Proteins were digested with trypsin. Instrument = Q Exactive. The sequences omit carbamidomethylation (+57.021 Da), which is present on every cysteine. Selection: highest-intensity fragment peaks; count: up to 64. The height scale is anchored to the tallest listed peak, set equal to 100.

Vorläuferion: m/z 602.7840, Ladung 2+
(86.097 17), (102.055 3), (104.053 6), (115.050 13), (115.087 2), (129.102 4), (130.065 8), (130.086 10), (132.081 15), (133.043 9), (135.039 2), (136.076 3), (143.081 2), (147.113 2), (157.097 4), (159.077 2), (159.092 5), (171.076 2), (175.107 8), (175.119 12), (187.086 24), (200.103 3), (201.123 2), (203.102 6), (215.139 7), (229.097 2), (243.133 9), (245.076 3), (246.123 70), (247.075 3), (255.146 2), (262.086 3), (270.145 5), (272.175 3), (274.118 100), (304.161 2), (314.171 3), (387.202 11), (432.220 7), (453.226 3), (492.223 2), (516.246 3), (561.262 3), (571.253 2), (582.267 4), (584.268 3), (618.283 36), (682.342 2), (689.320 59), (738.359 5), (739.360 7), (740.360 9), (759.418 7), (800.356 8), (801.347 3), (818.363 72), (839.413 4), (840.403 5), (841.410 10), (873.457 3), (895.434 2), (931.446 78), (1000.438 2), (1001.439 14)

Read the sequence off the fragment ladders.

The uncharged mass of the precursor at m/z 602.7840 (2+) is 1203.553 Da.

The y series goes from the C-terminus, and its starting value is water plus a proton (19.018):
y1 175.119: +156.101 = R
y2 304.161: +129.042 = E
y3 432.220: +128.059 = Q
y4 561.262: +129.042 = E
y5 618.283: +57.021 = G
y6 689.320: +71.037 = A
y7 818.363: +129.043 = E
y8 931.446: +113.083 = L/I
Last y -> MH+ (whole peptide): 273.11 = a gap (could be C(+57.02) + L/I, or S + W, in either order)

b series, N-terminal end first, starting from the mass of a proton (1.007):
b2 274.118: +273.111 = a gap (could be C(+57.02) + L/I, or S + W, in either order)
b3 387.202: +113.084 = L/I
b4 516.246: +129.044 = E

That gives (273.111 Da)LEAGEQER; these steps do not settle the rest. L is written for L/I.

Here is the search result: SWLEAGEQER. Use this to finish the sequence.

Gap 273.111 -> SW (273.111)
The peptide's calculated mass is 1203.552 Da.

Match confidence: 99%
Matched peaks: 86.097: imm L/I, 102.055: imm E, 159.092: imm W, 175.119: y(1), 215.139: int. LE-28, 243.133: int. LE, 246.123: a(2), 274.118: b(2), 304.161: y(2), 314.171: int. LEA, 387.202: b(3), 432.220: y(3), 516.246: b(4), 561.262: y(4), 618.283: y(5), 689.320: y(6), 800.356: y(7)-18, 818.363: y(7), 931.446: y(8)
Looks chimeric with: TTCTGVEMFR, charge 2, m/z 601.27; its peaks: 203.102: b(2), 453.226: y(3), 582.267: y(4), 738.359: y(6), 839.413: y(7)